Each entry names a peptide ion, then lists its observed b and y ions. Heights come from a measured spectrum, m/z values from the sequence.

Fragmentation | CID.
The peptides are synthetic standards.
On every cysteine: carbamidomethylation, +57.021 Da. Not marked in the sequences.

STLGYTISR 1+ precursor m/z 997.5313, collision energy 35
BEGIN PEAKS
302.171 13 b3
359.193 31 b4
375.235 44 y3
476.283 93 y4
522.256 33 b5
623.304 68 b6
639.346 50 y5
696.367 100 y6
736.388 49 b7
809.452 70 y7
823.420 22 b8
910.499 38 y8
END PEAKS

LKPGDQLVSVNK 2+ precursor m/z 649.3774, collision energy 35
BEGIN PEAKS
242.186 13 b2
261.156 1 y2
320.177 1 b6^2+
330.208 1 y6^2+
339.239 1 b3
360.224 1 y3
396.261 1 b4
426.253 1 b8^2+
447.256 6 y4
480.261 1 y9^2+
511.287 6 b5
528.788 80 y10^2+
546.325 2 y5
576.325 1 b11^2+
592.835 5 y11^2+
639.346 1 b6
659.409 1 y6
752.430 1 b7
787.467 8 y7
851.499 4 b8
902.494 1 y8
938.531 1 b9
959.516 2 y9
1037.599 2 b10
1056.568 100 y10
1151.642 1 b11
1184.663 1 y11
END PEAKS

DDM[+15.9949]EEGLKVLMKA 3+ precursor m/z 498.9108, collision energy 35
BEGIN PEAKS
175.099 1 y3^2+
218.150 9 y2
231.061 8 b2
281.175 3 y5^2+
345.223 8 y6^2+
349.190 17 y3
378.097 10 b3
430.275 17 y8^2+
462.274 37 y4
494.797 1 y9^2+
507.139 2 b4
517.229 2 b9^2+
559.318 41 y10^2+
561.343 13 y5
573.771 2 b10^2+
632.836 100 y11^2+
636.182 5 b5
639.291 16 b11^2+
689.438 3 y6
690.349 7 y12^2+
693.203 4 b6
703.339 34 b12^2+
802.522 1 y7
806.287 4 b7
859.543 3 y8
934.382 1 b8
988.586 1 y9
1033.451 1 b9
1146.535 1 b10
1277.575 1 b11
END PEAKS

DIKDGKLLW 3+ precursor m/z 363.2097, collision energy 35
BEGIN PEAKS
179.110 1 b3^2+
205.097 44 y1
229.118 21 b2
236.624 1 b4^2+
265.134 2 b5^2+
280.184 1 y4^2+
308.694 21 y5^2+
318.181 11 y2
329.182 2 b6^2+
357.213 100 b3
366.208 1 y6^2+
385.724 10 b7^2+
430.255 55 y7^2+
431.265 7 y3
442.266 85 b8^2+
472.240 17 b4
529.262 2 b5
559.360 4 y4
616.382 1 y5
657.357 2 b6
731.409 1 y6
770.441 1 b7
END PEAKS

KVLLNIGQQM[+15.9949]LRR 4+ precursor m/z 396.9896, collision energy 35
BEGIN PEAKS
148.773 1 y3^3+
166.114 1 y2^2+
171.131 2 b3^2+
175.119 1 y1
228.171 4 b2
240.471 1 y5^3+
283.157 3 y6^3+
284.694 6 b5^2+
296.173 4 y4^2+
331.220 1 y2
339.859 13 y8^3+
341.237 26 b6^2+
341.255 26 b3
360.203 28 y5^2+
369.747 19 b7^2+
377.873 10 y9^3+
415.568 3 y10^3+
424.232 52 y6^2+
433.777 2 b8^2+
444.304 2 y3
452.743 100 y7^2+
453.263 84 y11^3+
454.339 16 b4
486.285 1 y12^3+
497.806 12 b9^2+
509.285 27 y8^2+
566.306 3 y9^2+
568.382 35 b5
571.324 1 b10^2+
591.340 1 y4
622.848 1 y10^2+
679.390 1 y11^2+
681.466 3 b6
719.398 1 y5
728.924 1 y12^2+
738.487 1 b7
866.546 1 b8
904.478 1 y7
END PEAKS

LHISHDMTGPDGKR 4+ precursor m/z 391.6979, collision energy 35
BEGIN PEAKS
126.079 1 b2^2+
152.111 1 y2^2+
159.092 1 y4^3+
175.119 18 y1
180.621 100 y3^2+
182.621 1 b3^2+
191.443 1 y5^3+
210.450 1 y6^3+
226.137 1 b4^2+
235.122 1 b6^3+
238.135 1 y4^2+
244.133 1 y7^3+
251.150 35 b2
286.661 7 y5^2+
294.666 11 b5^2+
303.214 3 y2
312.485 1 b8^3+
315.172 6 y6^2+
326.155 1 y9^3+
331.492 1 b9^3+
352.180 20 b6^2+
360.235 5 y3
363.843 51 b10^3+
365.696 20 y7^2+
371.842 12 y10^3+
400.852 11 y11^3+
402.185 1 b11^3+
417.700 2 b7^2+
421.193 2 b12^3+
431.216 15 y8^2+
438.547 68 y12^3+
451.266 1 b4
468.224 4 b8^2+
475.262 5 y4
484.233 19 y13^3+
488.729 26 y9^2+
496.735 12 b9^2+
545.261 1 b10^2+
557.259 6 y10^2+
572.315 2 y5
588.325 1 b5
600.775 6 y11^2+
602.774 76 b11^2+
629.337 3 y6
631.285 1 b12^2+
657.317 1 y12^2+
695.333 1 b13^2+
703.352 2 b6
725.846 1 y13^2+
730.384 2 y7
834.393 3 b7
861.425 1 y8
935.440 3 b8
976.452 1 y9
992.462 1 b9
END PEAKS

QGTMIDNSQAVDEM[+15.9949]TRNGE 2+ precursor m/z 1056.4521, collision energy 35
BEGIN PEAKS
319.125 1 y3
418.175 2 b4
475.226 8 y4
531.260 2 b5
569.246 1 y10^2+
576.274 11 y5
633.275 1 y11^2+
646.286 4 b6
723.309 17 y6
733.812 3 y13^2+
760.329 6 b7
791.326 2 y14^2+
847.868 5 y15^2+
852.352 32 y7
897.393 6 b16^2+
913.388 5 y16^2+
954.415 7 b17^2+
963.912 5 y17^2+
967.379 100 y8
975.420 5 b9
982.925 12 b18^2+
992.423 22 y18^2+
1066.447 15 y9
1137.484 38 y10
1145.526 15 b11
1260.552 10 b12
1265.543 12 y11
1352.575 11 y12
1466.618 26 y13
1536.630 1 b14
1581.645 25 y14
1637.678 2 b15
1694.729 5 y15
1793.779 1 b16
END PEAKS

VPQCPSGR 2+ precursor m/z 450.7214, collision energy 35
BEGIN PEAKS
175.119 1 y1
197.128 2 b2
208.616 1 y4^2+
232.140 1 y2
319.172 1 y3
325.187 1 b3
352.661 4 y6^2+
401.187 100 y7^2+
416.225 13 y4
485.218 3 b4
576.256 11 y5
582.270 1 b5
669.302 1 b6
704.314 11 y6
726.324 1 b7
801.367 2 y7
END PEAKS

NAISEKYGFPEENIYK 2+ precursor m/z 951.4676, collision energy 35
BEGIN PEAKS
299.171 7 b3
310.176 6 y2
386.203 4 b4
423.260 3 y3
432.217 1 b8^2+
515.246 3 b5
537.303 9 y4
554.277 2 b10^2+
618.798 1 b11^2+
643.341 9 b6
666.346 12 y5
683.320 3 b12^2+
694.348 7 y11^2+
740.341 2 b13^2+
758.870 2 y12^2+
795.388 2 y6
796.883 10 b14^2+
802.386 30 y13^2+
806.404 32 b7
858.928 27 y14^2+
863.426 17 b8
878.415 11 b15^2+
892.441 100 y7
894.446 13 y15^2+
1010.494 58 b9
1039.510 16 y8
1096.531 74 y9
1107.547 6 b10
1236.589 7 b11
1259.594 93 y10
1365.632 12 b12
1387.689 25 y11
1479.675 7 b13
1592.759 17 b14
1603.764 24 y13
1716.848 3 y14
1755.822 6 b15
END PEAKS